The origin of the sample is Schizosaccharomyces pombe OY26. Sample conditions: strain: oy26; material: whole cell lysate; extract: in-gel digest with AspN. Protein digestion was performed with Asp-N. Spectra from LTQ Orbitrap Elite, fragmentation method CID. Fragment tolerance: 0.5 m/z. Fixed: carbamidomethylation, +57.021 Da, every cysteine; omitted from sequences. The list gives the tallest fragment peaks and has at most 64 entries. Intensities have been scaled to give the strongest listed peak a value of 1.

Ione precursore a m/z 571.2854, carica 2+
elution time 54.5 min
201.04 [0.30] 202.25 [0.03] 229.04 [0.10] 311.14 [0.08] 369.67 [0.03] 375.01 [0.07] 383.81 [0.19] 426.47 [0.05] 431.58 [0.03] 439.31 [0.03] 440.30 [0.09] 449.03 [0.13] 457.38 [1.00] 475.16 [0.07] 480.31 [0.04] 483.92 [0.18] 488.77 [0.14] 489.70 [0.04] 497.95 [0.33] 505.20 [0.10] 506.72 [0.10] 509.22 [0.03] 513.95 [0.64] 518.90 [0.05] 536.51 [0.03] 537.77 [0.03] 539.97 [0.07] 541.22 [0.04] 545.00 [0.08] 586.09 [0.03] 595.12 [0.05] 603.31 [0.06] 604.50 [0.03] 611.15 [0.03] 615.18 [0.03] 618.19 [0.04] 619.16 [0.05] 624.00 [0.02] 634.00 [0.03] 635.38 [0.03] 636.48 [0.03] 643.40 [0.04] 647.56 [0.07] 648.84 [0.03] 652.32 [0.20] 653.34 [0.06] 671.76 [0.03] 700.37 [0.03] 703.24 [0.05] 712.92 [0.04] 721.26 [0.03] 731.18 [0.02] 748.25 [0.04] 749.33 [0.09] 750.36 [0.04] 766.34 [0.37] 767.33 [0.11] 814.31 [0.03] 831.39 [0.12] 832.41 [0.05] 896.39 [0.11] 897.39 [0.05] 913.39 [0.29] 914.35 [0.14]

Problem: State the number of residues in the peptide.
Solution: Residue count: 9.

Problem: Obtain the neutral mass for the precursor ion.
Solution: Computed: 1140.556 Da. Method: (m/z − 1.00728) × 2.

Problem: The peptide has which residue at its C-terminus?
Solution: E = glutamate.

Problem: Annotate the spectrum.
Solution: 311.14 y2 +YE; 439.31 y3 +K; 652.32 y5 +GR; 766.34 y6 +N; 383.81 y6 2+; 913.39 y7 +F; 457.38 y7 2+; 513.95 y8 2+ +I; 229.04 b2 +DI; 703.24 b6; 831.39 b7 +K; 497.95 b8 2+ +Y; 748.25 y6-H2O; 749.33 y6-NH3; 896.39 y7-NH3; 814.31 b7-NH3; 201.04 a2; 653.34 y5 isotope; 750.36 y6-NH3 isotope; 767.33 y6 isotope; 832.41 b7 isotope; 897.39 y7-NH3 isotope; 914.35 y7 isotope

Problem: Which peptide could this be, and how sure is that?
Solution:
1) DIFNGRKYE (99%)

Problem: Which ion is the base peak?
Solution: m/z: 457.38 | Ion: y7 2+ | Description: the last 7 residues (FNGRKYE), charge 2+

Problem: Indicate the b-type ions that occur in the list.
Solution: b2, b6, b7 and b8.